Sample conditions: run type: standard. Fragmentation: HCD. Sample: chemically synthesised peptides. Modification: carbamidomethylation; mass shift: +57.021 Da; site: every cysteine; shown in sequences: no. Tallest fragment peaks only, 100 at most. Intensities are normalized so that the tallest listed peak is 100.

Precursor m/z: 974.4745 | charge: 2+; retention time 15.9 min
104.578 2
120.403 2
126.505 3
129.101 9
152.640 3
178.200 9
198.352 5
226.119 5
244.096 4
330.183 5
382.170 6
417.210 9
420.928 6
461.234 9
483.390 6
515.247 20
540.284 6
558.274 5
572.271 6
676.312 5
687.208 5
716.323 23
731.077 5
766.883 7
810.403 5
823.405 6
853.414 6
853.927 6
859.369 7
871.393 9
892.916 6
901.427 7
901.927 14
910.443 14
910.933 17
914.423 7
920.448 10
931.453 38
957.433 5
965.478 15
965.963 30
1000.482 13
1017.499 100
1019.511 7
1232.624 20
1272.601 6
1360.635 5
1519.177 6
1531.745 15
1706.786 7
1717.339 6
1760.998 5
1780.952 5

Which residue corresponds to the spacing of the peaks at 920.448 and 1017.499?
The gap is 97.051, which matches proline (P), residue mass 97.053.

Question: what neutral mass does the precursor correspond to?
The m/z less the proton mass (1.00728), all multiplied by 2, is 1946.934 Da.

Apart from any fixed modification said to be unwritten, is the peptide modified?
None to report.

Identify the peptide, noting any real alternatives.
KNSSPSDSKPPFSQGQEK, 99%

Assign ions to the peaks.
y4 461.234; y7 823.405; y8 920.448; y9 1017.499; y11 1232.624; y14 1531.745; y16++ 853.414; y17++ 910.443; b3 330.183; b4 417.210; b7 716.323; b9 931.453; b12 1272.601; b17++ 901.427; y1-H2O 129.101; y5-NH3 572.271; y9-NH3 1000.482; y17-NH3++ 901.927; b2-NH3 226.119; b9-NH3 914.423; b17-NH3++ 892.916; precursor-H2O++ 965.478; precursor-NH3++ 965.963; internal PSDSK 515.247

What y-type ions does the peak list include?
y4, y7, y8, y9, y11, y14, y16 and y17.